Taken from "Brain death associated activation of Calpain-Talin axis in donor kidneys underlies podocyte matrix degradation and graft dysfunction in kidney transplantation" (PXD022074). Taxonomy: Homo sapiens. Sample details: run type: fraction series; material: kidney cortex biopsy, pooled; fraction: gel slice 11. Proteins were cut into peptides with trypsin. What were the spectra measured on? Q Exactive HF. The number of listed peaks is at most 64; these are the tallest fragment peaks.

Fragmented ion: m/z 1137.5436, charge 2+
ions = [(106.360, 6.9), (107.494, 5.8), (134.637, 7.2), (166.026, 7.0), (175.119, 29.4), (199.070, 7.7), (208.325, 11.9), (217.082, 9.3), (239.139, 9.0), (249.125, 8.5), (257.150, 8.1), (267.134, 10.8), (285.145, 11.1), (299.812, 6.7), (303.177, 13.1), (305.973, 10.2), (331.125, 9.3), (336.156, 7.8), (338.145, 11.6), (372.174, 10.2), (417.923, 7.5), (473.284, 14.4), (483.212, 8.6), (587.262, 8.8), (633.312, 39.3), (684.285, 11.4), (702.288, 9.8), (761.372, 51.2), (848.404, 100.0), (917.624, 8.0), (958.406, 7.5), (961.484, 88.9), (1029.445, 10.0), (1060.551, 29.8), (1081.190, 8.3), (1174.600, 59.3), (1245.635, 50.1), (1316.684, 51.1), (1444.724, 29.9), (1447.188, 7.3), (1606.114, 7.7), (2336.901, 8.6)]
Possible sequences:
- [Acetyl]-ELSENSQQAANVLSGAC[Carbamidomethyl]GLQR | 0.80
Precursor neutral mass: 2273.073 Da
Peaks accounted for: 175.12 -> y1, 303.18 -> y2, 473.28 -> y4, 633.31 -> y5, 761.37 -> y7, 848.40 -> y8, 961.48 -> y9, 1060.55 -> y10, 1174.60 -> y11, 1245.64 -> y12, 1316.68 -> y13, 1444.72 -> y14, 285.15 -> b2, 372.17 -> b3, 702.29 -> b6, 958.41 -> b8, 1029.45 -> b9, 267.13 -> b2-H2O, 483.21 -> b4-H2O, 684.29 -> b6-H2O, 257.15 -> a2, 199.07 -> int. SE-H2O, 217.08 -> int. SE, 331.13 -> int. SEN